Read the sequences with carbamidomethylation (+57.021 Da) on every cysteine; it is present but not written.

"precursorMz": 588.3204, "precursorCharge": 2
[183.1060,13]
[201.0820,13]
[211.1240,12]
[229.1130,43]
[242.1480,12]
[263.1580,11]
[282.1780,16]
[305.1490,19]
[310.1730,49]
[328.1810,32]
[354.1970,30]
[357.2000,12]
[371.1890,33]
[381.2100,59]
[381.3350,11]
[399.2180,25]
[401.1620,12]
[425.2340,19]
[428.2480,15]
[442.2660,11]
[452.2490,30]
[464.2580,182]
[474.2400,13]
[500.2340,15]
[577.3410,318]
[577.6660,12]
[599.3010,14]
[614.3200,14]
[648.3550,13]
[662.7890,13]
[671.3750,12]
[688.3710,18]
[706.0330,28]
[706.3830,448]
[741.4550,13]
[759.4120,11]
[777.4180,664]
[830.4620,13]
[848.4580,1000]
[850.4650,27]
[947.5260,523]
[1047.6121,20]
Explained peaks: 464.2580 -> y4; 577.3410 -> y5; 706.3830 -> y6; 777.4180 -> y7; 848.4580 -> y8; 947.5260 -> y9; 229.1130 -> b2; 328.1810 -> b3; 399.2180 -> b4; 599.3010 -> b6; 688.3710 -> y6-H2O; 759.4120 -> y7-H2O; 310.1730 -> b3-H2O; 381.2100 -> b4-H2O; 452.2490 -> b5-H2O; 242.1480 -> int. VAA; 371.1890 -> int. VAAE
First choice: EVVAAEIAAFR
Confidence: 99%
Competing matches: -
Calculated mass: 1174.6346 Da
Intensity explained: 90%
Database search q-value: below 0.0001
Protein's organism: Periconia digitata
Neutral mass: 1174.626 Da

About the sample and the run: Taxon: Periconia digitata. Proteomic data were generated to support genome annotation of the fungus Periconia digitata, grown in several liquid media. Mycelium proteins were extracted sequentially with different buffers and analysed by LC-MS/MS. The peptides result from digestion with trypsin. The experiment used timsTOF Pro as its mass spectrometer.